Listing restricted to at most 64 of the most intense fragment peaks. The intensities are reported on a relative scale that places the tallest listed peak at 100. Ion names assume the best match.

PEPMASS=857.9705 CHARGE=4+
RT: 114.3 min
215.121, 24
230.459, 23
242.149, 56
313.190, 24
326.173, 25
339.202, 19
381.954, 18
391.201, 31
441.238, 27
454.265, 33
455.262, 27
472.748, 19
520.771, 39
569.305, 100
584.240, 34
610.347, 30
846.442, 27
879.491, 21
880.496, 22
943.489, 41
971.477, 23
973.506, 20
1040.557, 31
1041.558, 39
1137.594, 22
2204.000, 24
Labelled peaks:
391.20	y3
846.44	y7
943.49	y8
1040.56	y9
520.77	y9^2
1137.59	y10
569.31	y10^2
242.15	b2
313.19	b3
455.26	b5
879.49	y8-CH4SO
326.17	PDL internal
454.27	KPDL internal
880.50	y8-CH4SO iso1
1041.56	y9 iso1
Sequence: LQAAATLTEVANGIESLGVKPDLPPPPSK[Lactyl]APM[Oxidation]K 40%
Measured neutral mass: 3427.853 Da

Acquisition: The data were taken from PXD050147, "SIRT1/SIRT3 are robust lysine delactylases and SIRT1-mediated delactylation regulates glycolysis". The sample was prepared from Homo sapiens. Sample details: strain: HepG2; material: cells; health: hepatoblastoma; genotype: SIRT1 knockout; extract: lysine lactylation peptide enrichment (pan anti-Kla). Proteolysis: trypsin. Run on Q Exactive HF, fragmented with HCD.